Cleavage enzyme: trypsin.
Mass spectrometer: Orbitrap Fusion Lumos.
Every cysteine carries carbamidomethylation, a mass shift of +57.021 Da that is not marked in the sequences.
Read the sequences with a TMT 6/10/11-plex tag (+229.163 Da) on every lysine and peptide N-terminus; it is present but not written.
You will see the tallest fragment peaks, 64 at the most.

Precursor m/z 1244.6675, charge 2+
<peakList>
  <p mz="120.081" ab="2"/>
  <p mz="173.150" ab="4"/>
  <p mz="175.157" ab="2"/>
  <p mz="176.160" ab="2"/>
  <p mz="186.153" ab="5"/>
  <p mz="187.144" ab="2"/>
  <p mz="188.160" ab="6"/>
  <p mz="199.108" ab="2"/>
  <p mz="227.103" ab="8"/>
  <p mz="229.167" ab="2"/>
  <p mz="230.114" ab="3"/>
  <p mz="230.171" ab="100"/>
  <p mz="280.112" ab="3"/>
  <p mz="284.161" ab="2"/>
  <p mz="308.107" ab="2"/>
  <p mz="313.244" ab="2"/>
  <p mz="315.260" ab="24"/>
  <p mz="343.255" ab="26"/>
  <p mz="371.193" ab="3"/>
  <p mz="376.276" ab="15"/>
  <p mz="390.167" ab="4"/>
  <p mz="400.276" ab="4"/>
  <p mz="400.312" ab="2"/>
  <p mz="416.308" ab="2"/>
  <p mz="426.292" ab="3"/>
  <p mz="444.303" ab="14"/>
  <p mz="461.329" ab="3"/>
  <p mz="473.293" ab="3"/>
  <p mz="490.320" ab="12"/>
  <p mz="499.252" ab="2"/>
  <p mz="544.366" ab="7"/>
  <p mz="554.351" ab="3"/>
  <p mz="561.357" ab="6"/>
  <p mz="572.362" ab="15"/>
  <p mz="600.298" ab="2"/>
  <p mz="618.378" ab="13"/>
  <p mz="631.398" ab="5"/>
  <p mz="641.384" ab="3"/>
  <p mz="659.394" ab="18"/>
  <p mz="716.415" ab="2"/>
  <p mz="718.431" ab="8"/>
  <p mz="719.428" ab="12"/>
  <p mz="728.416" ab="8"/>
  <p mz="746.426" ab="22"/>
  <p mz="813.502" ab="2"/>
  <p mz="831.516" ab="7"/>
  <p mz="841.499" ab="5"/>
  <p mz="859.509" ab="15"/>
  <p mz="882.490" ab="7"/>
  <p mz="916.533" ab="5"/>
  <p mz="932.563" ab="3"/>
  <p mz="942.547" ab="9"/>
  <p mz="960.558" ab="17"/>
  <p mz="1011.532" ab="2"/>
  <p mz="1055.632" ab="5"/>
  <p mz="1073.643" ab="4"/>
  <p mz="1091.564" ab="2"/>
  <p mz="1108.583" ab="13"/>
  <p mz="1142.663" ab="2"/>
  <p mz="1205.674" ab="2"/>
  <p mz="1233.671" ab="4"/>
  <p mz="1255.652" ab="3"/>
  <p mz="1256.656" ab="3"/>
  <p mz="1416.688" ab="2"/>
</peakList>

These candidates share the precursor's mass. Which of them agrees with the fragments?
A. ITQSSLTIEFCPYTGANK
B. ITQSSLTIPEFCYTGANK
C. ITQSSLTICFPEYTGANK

Pick C, ITQSSLTICFPEYTGANK. The matched b and y ions number 14 for A, 14 for B and 18 for C.

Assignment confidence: almost certain
Peak labels: 120.081: F immonium, 199.108: int. PE-CO, 227.103: int. PE, 230.114: int. TQ, 230.171: tag ion, 280.112: int. CF-CO, 308.107: int. CF, 315.260: a1, 343.255: b1, 376.276: y1, 390.167: int. PEY, 416.308: a2, 426.292: b2-H2O, 444.303: b2, 473.293: y2-NH3, 490.320: y2, 544.366: a3, 554.351: b3-H2O, 561.357: y3, 572.362: b3, 618.378: y4, 631.398: a4, 641.384: b4-H2O, 659.394: b4, 718.431: a5, 719.428: y5, 728.416: b5-H2O, 746.426: b5, 831.516: a6, 841.499: b6-H2O, 859.509: b6, 882.490: y6, 932.563: a7, 942.547: b7-H2O, 960.558: b7, 1011.532: y7, 1055.632: b8-H2O, 1073.643: b8, 1091.564: y8-NH3, 1108.583: y8, 1205.674: a9, 1233.671: b9, 1255.652: y9, 1256.656: y9 isotope